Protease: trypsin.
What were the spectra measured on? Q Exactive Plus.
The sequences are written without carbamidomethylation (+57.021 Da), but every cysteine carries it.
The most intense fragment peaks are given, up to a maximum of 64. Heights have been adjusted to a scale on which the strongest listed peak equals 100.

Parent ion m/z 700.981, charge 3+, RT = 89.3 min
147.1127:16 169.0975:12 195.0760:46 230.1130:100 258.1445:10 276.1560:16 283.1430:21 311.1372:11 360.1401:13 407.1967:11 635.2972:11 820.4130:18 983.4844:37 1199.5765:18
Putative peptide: TQYFQSM(+15.99)TDYGKDLMEK [0.99]
PTMs: oxidation on M7 | Elemental formula: C91H137N21O32S2 | Calculated mass: 2099.9180 Da | Neutral mass: 2099.921 Da | Termini: one end was not made by the enzyme | Stretches of unproven order: T1-Q2, Y3-M7, T8-D9, G11-K12, D13-L14
Ion assignments: 147.11 y1; 276.16 y2; 407.20 y3; 635.30 y5; 820.41 y7; 983.48 y8; 1199.58 y10; 230.11 b2; 258.14 y2-H2O; 283.14 int. YF-CO; 311.14 int. YF